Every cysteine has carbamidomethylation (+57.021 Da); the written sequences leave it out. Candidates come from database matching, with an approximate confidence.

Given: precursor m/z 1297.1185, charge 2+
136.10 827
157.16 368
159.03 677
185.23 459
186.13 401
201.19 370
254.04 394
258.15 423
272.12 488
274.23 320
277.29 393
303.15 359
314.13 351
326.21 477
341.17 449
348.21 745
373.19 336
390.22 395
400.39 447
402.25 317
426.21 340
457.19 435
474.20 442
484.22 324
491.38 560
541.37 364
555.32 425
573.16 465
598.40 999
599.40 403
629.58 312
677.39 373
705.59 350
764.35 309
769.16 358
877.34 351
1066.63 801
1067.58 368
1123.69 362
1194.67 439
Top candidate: AEASDVANAVLDGADAVM[+15.9949]LSGETSVGK
Reliability: 90%
Other possibilities: none found
Modifications: oxidation on M18 | Formula: C106H177N29O44S | Precursor mass error: -0.0 ppm | Explained intensity: 33% | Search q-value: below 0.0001 | Measured neutral mass: 2592.222 Da
Annotated peaks:
b2: 201.19
b3: 272.12
y3: 303.15
b4-18: 341.17
y4: 390.22
b5: 474.20
y5: 491.38
b6-18: 555.32
b6: 573.16
y7: 677.39
y8: 764.35
y9: 877.34
y11: 1123.69
y12: 1194.67

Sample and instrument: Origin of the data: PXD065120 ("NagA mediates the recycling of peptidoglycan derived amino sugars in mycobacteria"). Taxonomy: Mycolicibacterium smegmatis. Conditions of this sample: material: whole cells; medium: Middlebrook 7H9; time: mid-exponential phase (OD600 0.8); genotype: wild type. Peptides were generated by digestion with trypsin. The instrument used was Orbitrap Fusion. Expect fragment mass errors of up to 0.5 m/z.